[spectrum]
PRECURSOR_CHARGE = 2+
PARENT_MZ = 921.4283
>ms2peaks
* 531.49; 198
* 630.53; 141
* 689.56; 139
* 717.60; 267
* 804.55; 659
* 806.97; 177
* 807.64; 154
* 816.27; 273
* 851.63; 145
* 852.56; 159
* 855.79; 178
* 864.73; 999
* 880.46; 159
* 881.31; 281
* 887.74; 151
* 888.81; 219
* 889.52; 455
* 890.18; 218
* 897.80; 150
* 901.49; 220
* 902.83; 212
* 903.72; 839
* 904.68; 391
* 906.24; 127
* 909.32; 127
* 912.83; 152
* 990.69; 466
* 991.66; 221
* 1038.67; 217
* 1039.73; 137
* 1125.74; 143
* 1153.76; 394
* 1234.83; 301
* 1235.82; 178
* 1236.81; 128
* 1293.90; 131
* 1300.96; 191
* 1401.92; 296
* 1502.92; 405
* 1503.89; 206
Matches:
* NPQTTM[Oxidation]YWSSVNLER, 99%
Calculated mass: 1840.8414 Da
Matched intensity: 52%
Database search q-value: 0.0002
Fragment matches: 531.49 is y4, 630.53 is y5, 689.56 is b6, 717.60 is y6, 804.55 is y7, 816.27 is y13^2+, 852.56 is b7, 864.73 is y14^2+, 912.83 is parent-H2O^2+, 990.69 is y8, 991.66 is y8 isotope, 1038.67 is b8, 1039.73 is b8 isotope, 1125.74 is b9, 1153.76 is y9, 1401.92 is y11, 1502.92 is y12, 1503.89 is y12 isotope

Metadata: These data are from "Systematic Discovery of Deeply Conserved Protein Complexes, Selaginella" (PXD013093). The sample derives from Selaginella moellendorffii. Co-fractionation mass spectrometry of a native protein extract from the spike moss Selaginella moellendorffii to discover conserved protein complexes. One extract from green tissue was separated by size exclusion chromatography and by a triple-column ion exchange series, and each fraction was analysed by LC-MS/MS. Sample details: run type: fraction series; material: green tissue; extract: native protein extract, size exclusion chromatography; fraction: SEC fraction 12. Proteolysis was carried out with trypsin. The peptides were measured on Orbitrap Fusion Lumos. The fragment scans are low resolution (about ±0.5 m/z).